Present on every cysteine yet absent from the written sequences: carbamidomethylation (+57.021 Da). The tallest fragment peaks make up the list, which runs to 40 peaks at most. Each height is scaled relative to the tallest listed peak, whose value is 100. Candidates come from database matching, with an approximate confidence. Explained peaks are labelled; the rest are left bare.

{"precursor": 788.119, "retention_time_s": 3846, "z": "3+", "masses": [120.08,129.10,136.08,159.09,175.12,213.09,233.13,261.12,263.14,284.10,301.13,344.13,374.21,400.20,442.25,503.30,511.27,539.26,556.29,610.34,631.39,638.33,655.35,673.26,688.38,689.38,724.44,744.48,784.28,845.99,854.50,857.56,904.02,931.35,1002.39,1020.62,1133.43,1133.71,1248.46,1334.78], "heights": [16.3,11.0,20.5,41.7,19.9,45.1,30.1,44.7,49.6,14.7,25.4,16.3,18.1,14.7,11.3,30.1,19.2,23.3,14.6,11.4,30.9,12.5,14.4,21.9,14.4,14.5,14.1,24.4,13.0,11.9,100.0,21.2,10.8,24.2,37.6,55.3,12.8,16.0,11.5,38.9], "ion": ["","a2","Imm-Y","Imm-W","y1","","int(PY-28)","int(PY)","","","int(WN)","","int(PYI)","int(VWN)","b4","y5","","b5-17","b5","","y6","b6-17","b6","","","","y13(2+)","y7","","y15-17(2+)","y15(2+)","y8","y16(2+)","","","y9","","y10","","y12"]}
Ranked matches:
* VGVWNVPYISNIYLIKGSALR - 0.99
Modifications: none
Formula: C112H176N28O28
Explained intensity: 67%
Cleavages seen: 12 of 20
Protein: Procollagen-lysine,2-oxoglutarate 5-dioxygenase 1 (PLOD1, Q02809)
Organism: Homo sapiens
Order not shown by the fragments: V1-W4, P7-Y8, S10-N11, G17-L20

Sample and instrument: Taxon: Homo sapiens. Cleavage enzyme: trypsin. Precursors were fragmented using HCD.